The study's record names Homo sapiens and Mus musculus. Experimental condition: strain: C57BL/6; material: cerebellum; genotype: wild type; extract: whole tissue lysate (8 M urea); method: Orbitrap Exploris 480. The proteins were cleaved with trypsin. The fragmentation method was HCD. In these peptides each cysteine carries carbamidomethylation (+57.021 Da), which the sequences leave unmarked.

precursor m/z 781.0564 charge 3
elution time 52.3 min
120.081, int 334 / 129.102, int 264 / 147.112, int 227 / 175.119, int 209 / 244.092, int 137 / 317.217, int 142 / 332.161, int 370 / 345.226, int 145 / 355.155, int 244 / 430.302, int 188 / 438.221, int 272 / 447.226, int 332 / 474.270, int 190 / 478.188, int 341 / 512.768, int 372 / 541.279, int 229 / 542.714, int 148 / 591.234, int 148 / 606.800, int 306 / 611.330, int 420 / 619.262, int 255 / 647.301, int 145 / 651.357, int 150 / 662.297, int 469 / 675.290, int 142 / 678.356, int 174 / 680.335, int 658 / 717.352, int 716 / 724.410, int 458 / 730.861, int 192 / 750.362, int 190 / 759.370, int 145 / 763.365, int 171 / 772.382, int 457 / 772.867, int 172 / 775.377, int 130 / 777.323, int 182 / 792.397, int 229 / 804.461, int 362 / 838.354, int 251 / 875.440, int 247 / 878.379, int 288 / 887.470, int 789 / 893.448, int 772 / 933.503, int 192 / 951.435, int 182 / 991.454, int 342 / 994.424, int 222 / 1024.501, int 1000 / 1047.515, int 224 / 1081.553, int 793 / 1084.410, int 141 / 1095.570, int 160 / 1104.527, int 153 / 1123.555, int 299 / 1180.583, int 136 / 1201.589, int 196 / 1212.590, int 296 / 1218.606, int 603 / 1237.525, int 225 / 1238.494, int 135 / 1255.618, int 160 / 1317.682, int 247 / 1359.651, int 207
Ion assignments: 147.112 y1; 317.217 y3; 430.302 y4; 804.461 y8; 933.503 y9; 1218.606 y12; 1317.682 y13; 678.356 b6; 792.397 b7; 893.448 b8; 447.226 b8++; 1123.555 b10; 1180.583 b11; 129.102 y1-H2O; 1201.589 y12-NH3; 875.440 b8-H2O; 438.221 b8-H2O++; 332.161 internal TMV
Peptide candidates: {"RLTGSYNTMVGNNEGSMVLGLK": 0.99}
Chemical formula: C98H165N29O33S2 | Calculated mass: 2340.1566 Da | Mass error: -3.9 ppm | Intensity explained: 28% | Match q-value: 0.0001 | Order taken from the database: R1-Y6, G15-V18, G20-L21